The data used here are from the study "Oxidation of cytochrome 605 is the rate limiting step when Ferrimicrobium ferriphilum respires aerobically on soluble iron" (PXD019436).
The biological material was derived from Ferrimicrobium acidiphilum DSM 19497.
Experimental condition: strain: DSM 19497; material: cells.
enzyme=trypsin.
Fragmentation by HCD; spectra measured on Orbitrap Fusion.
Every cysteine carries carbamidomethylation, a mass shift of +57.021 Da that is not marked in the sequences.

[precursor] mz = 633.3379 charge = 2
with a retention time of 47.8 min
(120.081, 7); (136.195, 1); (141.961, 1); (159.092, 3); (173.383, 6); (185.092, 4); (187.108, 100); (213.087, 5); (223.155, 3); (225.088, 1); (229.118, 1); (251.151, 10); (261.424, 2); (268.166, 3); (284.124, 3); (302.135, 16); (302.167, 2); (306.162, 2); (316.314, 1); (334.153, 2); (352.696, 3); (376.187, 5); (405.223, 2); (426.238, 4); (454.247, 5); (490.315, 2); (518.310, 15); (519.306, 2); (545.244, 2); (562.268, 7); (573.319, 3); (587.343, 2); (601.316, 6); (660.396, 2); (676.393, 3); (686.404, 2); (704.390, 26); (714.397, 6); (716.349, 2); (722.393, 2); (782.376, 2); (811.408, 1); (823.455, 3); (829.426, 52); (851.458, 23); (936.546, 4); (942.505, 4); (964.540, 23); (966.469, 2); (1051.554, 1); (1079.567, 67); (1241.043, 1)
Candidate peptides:
1) HLPGIWFLDPA (99%)
Calculated monoisotopic mass: 1264.6604 Da
Precursor mass error: +0.6 ppm
Matched intensity: 78%
Backbone bonds with an ion: 7 of 10
Source protein: Citrate synthase (aarA, A0A0D8FWD8)
Species: Ferrimicrobium acidiphilum
Measured neutral mass: 1264.661 Da
Marked peaks: immonium F = 120.081, immonium W = 159.092, internal DP-CO = 185.092, y2 = 187.108, internal DP = 213.087, a2 = 223.155, internal LD = 229.118, b2 = 251.151, internal LPG = 268.166, y3-H2O = 284.124, y3 = 302.135, internal WF-CO = 306.162, internal WF = 334.153, b6 2+ = 352.696, internal FLD = 376.187, b4 = 405.223, internal PGIW = 454.247, a5 = 490.315, b5 = 518.310, internal WFLD = 562.268, internal PGIWF = 601.316, a6 = 676.393, b6 = 704.390, internal PGIWFL = 714.397, b7 = 851.458, a8 = 936.546, b8 = 964.540, b9 = 1079.567